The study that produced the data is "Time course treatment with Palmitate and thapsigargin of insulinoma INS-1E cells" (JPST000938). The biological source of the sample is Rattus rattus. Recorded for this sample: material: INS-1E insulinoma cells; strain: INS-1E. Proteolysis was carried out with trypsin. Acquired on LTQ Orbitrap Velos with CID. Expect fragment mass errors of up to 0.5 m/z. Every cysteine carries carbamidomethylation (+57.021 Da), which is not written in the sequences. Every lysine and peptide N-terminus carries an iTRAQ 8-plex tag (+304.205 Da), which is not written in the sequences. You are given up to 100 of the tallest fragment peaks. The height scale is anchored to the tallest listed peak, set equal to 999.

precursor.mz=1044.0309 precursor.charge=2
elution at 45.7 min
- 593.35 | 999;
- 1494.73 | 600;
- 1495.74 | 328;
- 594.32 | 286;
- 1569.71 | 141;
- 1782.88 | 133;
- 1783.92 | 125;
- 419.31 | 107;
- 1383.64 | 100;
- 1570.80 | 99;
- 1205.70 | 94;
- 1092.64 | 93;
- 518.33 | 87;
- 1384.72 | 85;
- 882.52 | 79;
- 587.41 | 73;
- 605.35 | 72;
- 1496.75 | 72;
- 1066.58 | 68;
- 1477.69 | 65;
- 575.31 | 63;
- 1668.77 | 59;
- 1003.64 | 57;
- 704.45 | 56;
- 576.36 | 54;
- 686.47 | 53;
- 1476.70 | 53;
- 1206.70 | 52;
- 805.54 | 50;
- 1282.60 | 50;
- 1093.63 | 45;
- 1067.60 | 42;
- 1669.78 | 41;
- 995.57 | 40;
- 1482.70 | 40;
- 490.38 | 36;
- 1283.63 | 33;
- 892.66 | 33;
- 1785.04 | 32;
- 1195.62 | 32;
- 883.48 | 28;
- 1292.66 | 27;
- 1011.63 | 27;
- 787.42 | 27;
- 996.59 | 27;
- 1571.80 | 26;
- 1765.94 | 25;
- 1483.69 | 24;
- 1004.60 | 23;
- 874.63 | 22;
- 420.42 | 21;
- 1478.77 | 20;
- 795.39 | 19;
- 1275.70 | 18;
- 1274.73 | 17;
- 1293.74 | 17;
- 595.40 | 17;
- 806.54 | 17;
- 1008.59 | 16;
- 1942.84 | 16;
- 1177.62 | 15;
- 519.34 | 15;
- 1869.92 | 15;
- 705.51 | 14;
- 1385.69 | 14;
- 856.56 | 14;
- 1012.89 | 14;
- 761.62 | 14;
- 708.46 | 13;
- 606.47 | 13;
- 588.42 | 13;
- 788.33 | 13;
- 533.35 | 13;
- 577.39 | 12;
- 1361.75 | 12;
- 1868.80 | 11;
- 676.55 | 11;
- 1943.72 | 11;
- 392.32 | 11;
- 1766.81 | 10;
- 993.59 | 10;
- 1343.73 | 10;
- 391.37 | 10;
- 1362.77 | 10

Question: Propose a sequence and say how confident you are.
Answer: NVSVTSEALSSDPSFSR
Confidence in the match: 99%

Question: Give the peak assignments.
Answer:
m/z 593.35: y5
m/z 1494.73: b12
m/z 1495.74: b12 M+1
m/z 594.32: y5 M+1
m/z 1569.71: y15
m/z 419.31: b1
m/z 1383.64: y13
m/z 1570.80: y15 M+1
m/z 1205.70: b9
m/z 1092.64: b8
m/z 518.33: b2
m/z 1384.72: y13 M+1
m/z 882.52: y8
m/z 587.41: b3-H2O
m/z 605.35: b3
m/z 1066.58: y10
m/z 1477.69: b12-NH3
m/z 575.31: y5-H2O
m/z 1668.77: y16
m/z 1003.64: b7-H2O
m/z 704.45: b4
m/z 686.47: b4-H2O
m/z 1476.70: b12-H2O
m/z 1206.70: b9 M+1
m/z 805.54: b5
m/z 1282.60: y12
m/z 1093.63: b8 M+1
m/z 1067.60: y10 M+1
m/z 1669.78: y16 M+1
m/z 995.57: y9
m/z 1482.70: y14
m/z 490.38: a2
m/z 1283.63: y12 M+1
m/z 892.66: b6
m/z 1195.62: y11
m/z 883.48: y8 M+1
m/z 1292.66: b10
m/z 787.42: b5-H2O
m/z 996.59: y9 M+1
m/z 1483.69: y14 M+1
m/z 874.63: b6-H2O
m/z 420.42: b1 M+1
m/z 1478.77: b12-NH3 M+1
m/z 795.39: y7
m/z 1274.73: b10-H2O
m/z 1293.74: b10 M+1
m/z 806.54: b5 M+1
m/z 519.34: b2 M+1
m/z 705.51: b4 M+1
m/z 606.47: b3 M+1
m/z 788.33: b5-H2O M+1
m/z 1361.75: b11-H2O

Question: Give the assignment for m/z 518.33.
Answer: The peak at m/z 518.33 is assigned to b2, which represents the first 2 residues (NV), charge 1+.

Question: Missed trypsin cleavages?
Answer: None present.

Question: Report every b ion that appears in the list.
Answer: b1, b2, b3, b4, b5, b6, b8, b9, b10 and b12.

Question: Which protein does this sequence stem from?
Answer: Selenocysteine insertion sequence-binding protein 2 (Secisbp2, Q9QX72, Rattus norvegicus), residues 329 to 345.